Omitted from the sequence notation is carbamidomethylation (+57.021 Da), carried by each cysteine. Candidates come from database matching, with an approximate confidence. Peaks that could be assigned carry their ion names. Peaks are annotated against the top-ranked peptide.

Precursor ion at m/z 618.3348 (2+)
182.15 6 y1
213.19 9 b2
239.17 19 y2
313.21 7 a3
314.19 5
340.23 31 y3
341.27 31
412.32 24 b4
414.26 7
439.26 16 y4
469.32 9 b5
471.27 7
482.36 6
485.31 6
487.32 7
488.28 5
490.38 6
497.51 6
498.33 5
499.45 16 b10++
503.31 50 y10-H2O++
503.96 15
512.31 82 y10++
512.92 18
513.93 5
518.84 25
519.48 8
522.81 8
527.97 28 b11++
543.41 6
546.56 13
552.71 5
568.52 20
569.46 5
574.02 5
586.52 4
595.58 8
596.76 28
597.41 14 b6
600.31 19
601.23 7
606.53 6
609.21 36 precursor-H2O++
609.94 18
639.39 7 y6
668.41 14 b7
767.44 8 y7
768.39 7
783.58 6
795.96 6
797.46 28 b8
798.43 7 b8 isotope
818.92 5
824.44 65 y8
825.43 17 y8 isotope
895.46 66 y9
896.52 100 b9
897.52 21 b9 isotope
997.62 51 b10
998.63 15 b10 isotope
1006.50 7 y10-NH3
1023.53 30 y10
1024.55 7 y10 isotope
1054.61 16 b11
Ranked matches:
1) VLQAGKAEVTGY	99%
Chemical formula: C55H90N14O18; Monoisotopic mass: 1234.6558 Da; Explained intensity: 71%; Species: Homo sapiens; Neutral mass: 1234.655 Da

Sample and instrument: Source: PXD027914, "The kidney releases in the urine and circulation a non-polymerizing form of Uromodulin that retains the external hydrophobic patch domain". The sample under study is from Homo sapiens. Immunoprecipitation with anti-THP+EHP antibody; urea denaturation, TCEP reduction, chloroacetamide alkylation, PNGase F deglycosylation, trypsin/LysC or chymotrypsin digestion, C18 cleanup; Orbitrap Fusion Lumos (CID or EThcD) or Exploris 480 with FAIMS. Experimental condition: method: Orbitrap Fusion Lumos, chymotrypsin digest, CID. Proteolysis: chymotrypsin. Fragmentation was carried out by CID. Low-resolution MS/MS; allow 0.5 m/z on fragment masses.